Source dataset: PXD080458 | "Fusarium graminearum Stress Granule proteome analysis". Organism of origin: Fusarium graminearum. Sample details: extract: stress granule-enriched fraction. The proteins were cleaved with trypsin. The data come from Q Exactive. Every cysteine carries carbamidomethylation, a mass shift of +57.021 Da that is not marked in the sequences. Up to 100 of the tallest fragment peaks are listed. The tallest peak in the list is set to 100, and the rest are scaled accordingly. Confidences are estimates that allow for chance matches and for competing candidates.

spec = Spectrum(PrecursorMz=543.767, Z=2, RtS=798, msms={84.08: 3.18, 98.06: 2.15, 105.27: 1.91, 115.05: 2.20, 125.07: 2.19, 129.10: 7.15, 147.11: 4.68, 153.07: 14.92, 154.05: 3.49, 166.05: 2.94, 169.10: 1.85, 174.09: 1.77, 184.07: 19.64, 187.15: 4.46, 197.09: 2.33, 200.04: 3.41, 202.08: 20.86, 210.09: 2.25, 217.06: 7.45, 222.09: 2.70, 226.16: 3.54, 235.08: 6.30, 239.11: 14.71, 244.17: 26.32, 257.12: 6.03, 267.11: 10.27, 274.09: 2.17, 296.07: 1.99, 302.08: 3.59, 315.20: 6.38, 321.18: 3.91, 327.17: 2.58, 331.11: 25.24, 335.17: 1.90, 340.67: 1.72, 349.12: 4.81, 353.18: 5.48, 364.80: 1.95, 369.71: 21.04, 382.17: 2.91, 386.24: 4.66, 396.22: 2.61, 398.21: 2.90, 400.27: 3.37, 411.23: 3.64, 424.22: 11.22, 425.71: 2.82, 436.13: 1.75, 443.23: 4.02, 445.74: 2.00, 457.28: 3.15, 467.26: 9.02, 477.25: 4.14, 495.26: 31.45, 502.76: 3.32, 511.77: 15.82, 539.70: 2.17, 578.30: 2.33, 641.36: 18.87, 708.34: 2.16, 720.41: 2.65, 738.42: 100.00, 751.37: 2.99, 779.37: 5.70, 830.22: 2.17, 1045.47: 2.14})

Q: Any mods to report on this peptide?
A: Yes. Modification list: oxidation on M4.

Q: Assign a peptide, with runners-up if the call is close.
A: GGSM(ox)PPSAAAPK (prob. 99%)

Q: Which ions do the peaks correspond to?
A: 738.42 [y8], 495.26 [int PPSAAA], 244.17 [y2], 331.11 [b4-H2O], 369.71 [y8++], 202.08 [b3], 184.07 [b3-H2O], 641.36 [y7], 511.77 [p-CH4SO++], 424.22 [int PPSAA], 217.06 [int SM(ox)-H2O], 129.10 [y1-H2O], 315.20 [y3], 235.08 [int SM(ox)], 779.37 [b10-CH4SO], 353.18 [int PPSA], 349.12 [b4], 147.11 [y1], 386.24 [y4], 443.23 [y9++], 321.18 [y7++], 411.23 [y9-CH4SO++], 226.16 [y2-H2O], 84.08 [Imm-K-NH3], 457.28 [y5], 382.17 [b5-CH4SO], 398.21 [int PSAAA], 720.41 [y8-H2O], 327.17 [int PSAA], 115.05 [b2], 708.34 [b9-CH4SO], 169.10 [int AP], 174.09 [a3]